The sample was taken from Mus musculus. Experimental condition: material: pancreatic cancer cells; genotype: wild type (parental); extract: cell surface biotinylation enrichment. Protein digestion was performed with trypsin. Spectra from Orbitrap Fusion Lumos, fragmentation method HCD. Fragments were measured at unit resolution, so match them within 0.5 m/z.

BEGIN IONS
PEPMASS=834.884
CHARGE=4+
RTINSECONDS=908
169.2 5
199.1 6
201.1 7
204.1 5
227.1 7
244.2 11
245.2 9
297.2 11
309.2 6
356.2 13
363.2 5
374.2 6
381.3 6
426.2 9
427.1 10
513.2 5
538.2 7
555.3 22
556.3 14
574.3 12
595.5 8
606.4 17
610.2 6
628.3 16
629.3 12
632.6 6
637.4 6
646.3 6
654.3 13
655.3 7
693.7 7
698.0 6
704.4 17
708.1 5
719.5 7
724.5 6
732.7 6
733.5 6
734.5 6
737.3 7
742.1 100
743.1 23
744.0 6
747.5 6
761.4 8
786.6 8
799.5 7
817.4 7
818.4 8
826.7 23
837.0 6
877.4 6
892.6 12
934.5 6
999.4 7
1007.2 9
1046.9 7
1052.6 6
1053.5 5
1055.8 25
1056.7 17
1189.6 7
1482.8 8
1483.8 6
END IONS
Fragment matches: {"y2 +PK": 244.2, "y3 +H": 381.3, "y5 +PQ": 606.4, "y10": 1052.6, "y11 +H": 1189.6, "y14 +PPV": 1482.8, "y14++": 742.1, "y15++ +D": 799.5, "y17++ +GE": 892.6, "y19++ +TQ": 1007.2, "y20++ +P": 1055.8, "b3 +EDE": 374.2, "b5 +AE": 574.3, "b9": 999.4, "y3-H2O": 363.2, "b3-H2O": 356.2, "b4-H2O": 427.1, "y11++ or y17+++": 595.5, "y20+++ or b13-H2O++": 704.4, "y14 isotope": 1483.8}
Possible identities:
* EDEAEPAQEEVPTQGEDPPVHSSNSAPQHPK	90%
Mods: none | From protein: Myosin XVB (Myo15b, I7HPW8) | Protein positions: 2040-2070 | Species: Mus musculus | Order not fixed by the main ion series: E1-E3, A4-E5, P6-E9, E10-V11, T13-Q14, G15-E16, P18-V20, S22-A26, P27-Q28, P30-K31